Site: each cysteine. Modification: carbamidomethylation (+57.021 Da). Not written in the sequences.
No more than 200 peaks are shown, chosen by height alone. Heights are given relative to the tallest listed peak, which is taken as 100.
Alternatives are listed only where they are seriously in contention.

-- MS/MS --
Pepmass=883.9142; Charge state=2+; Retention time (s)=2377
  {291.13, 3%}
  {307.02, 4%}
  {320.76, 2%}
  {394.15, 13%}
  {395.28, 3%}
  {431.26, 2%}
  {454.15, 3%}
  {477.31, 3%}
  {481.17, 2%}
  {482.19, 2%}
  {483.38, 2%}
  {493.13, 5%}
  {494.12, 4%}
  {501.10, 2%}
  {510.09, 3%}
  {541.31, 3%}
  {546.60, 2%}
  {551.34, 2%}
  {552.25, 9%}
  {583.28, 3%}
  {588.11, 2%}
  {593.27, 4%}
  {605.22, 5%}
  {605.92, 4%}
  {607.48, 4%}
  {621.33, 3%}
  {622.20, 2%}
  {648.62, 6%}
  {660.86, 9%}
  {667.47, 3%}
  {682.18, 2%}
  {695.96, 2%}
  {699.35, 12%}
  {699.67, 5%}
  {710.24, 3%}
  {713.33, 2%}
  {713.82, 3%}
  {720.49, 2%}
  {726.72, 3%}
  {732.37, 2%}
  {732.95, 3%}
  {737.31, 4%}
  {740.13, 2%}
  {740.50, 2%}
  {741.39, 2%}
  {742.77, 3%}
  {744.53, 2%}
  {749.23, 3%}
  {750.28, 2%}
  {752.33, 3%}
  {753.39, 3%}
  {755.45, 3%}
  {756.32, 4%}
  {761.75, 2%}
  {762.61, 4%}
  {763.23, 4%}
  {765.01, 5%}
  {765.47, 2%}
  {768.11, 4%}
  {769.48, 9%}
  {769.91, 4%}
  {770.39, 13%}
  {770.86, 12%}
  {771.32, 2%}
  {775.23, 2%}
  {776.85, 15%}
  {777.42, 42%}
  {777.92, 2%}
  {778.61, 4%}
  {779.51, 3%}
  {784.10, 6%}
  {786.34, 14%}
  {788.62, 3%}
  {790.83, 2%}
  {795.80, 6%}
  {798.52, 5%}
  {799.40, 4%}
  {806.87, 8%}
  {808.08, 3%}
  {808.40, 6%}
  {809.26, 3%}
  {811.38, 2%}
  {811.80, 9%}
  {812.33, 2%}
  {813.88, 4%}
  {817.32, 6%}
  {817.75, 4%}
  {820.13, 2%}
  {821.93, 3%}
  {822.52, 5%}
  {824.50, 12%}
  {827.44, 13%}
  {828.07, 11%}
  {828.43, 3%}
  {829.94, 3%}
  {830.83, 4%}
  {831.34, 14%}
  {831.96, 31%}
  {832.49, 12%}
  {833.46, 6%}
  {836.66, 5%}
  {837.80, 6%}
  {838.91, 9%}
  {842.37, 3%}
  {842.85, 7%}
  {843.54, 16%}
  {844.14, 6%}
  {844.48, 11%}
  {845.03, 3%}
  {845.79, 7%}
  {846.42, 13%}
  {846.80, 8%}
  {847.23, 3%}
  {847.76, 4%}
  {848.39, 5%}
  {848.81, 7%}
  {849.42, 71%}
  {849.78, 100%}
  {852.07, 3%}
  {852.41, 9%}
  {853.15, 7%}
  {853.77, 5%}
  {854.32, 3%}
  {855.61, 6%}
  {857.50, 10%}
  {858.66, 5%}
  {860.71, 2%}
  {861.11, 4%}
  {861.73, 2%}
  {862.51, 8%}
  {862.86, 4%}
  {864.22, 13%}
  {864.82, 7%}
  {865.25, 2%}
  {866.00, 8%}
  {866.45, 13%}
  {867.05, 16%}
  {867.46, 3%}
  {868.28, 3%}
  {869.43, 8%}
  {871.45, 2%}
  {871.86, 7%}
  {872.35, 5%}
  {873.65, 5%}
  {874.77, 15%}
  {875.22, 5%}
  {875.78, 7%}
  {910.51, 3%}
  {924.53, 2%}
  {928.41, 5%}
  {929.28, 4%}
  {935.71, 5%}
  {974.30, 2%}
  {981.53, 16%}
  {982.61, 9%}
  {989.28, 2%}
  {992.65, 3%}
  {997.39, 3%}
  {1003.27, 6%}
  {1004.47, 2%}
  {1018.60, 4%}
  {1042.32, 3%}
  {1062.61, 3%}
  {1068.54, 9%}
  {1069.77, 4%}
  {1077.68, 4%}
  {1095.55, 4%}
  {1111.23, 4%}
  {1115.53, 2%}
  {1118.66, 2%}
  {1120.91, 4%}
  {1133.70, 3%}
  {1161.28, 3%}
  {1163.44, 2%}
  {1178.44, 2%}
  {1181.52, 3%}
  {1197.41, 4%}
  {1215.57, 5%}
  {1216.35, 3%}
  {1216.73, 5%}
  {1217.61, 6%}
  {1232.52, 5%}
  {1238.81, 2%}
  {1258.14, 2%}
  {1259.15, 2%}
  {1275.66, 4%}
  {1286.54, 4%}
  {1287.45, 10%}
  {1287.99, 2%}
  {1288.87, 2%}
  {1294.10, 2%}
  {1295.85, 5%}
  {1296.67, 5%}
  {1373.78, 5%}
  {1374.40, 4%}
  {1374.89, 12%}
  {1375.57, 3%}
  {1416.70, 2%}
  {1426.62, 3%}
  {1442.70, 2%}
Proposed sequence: TLHEAFSGCGTIVSCK
Estimated confidence: 90%
Also possible: n/a
Mods: only the fixed ones | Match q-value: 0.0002 | Order taken from the database: T1-L2, H3-E4, C9-V13, S14-K16
Peak identities: [(394.15, "y3 +SCK"), (981.53, "y9"), (1068.54, "y10 +S"), (1215.57, "y11 +F"), (1286.54, "y12 +A"), (776.85, "y14++ +HE"), (552.25, "b5"), (699.35, "b6 +F"), (786.34, "b7 +S"), (843.54, "b8 +G"), (824.50, "y15-H2O++"), (1442.70, "b14-H2O"), (874.77, "precursor-H2O++"), (395.28, "y3 13C"), (982.61, "y9 13C")]

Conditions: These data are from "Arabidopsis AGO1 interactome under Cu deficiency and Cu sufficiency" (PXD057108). Biological source: Arabidopsis thaliana. The peptides result from digestion with trypsin. The instrument was Orbitrap Fusion, and the fragmentation method was CID. The fragment scans are low resolution (about ±0.5 m/z).